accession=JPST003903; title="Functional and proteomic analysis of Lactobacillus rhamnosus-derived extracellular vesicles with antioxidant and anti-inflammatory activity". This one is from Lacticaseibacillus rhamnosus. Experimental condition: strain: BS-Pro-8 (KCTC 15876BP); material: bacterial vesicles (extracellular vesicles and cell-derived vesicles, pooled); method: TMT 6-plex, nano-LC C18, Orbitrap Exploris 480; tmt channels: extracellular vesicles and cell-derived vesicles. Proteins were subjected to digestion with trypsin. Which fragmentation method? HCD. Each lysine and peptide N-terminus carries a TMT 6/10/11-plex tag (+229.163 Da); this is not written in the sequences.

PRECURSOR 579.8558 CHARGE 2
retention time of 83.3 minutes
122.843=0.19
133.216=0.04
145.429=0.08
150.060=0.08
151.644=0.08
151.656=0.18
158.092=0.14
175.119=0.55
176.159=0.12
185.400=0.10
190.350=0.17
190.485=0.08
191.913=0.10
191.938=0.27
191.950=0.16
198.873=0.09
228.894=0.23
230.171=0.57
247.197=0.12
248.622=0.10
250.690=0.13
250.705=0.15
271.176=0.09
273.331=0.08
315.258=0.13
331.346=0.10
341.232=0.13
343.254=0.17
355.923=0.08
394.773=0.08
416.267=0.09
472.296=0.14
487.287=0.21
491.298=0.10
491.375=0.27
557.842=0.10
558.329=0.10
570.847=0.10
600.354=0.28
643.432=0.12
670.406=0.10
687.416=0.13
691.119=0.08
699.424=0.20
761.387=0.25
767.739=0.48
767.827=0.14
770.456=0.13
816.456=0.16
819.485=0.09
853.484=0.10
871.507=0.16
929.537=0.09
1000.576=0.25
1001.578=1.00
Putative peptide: LEQVATLR
Confidence: 0.99
Chemical formula: C48[13C]4H92N13[15N]O15
Calculated mass: 1157.6971 Da
Intensity explained: 31%
Bond coverage: 7 of 7
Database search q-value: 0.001
Precursor neutral mass: 1157.697 Da
Order taken from the database: none
Peaks accounted for: y1-NH3 (158.092); y1 (175.119); cleaved tag (230.171); y2-NH3 (271.176); a1 (315.258); b1 (343.254); b2 (472.296); p-H2O(2+) (570.847); b3 (600.354); y6 (687.416); b4 (699.424); b5 (770.456); y7 (816.456); b6 (871.507)